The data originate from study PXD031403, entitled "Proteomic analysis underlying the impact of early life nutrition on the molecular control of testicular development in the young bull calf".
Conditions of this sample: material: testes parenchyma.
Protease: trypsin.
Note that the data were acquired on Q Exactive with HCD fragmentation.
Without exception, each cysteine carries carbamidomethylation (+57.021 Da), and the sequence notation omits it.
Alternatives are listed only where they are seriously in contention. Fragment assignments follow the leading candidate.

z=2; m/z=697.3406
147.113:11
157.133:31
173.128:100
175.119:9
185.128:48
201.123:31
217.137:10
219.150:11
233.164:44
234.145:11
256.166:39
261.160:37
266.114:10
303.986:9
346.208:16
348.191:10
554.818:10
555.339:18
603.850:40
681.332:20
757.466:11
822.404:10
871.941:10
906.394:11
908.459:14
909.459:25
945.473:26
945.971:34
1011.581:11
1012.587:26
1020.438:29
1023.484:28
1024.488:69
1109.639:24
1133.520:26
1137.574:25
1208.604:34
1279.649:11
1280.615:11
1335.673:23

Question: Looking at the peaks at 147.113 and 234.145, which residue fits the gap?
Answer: The gap equals 87.032 and corresponds to serine (S), which has a residue mass of 87.032.

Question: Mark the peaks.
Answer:
147.113 → y1
234.145 → y2
906.394 → y7
1020.438 → y8
1133.520 → y9
261.160 → b2
233.164 → a2

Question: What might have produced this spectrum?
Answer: IFINNEWNESK 99%
Apparently also in the isolation window: IAAIDNLNQYTR (2+, m/z 696.37): y1 175.119, b2 185.128, b3 256.166, y5 681.332, y7 908.459, y8 1023.484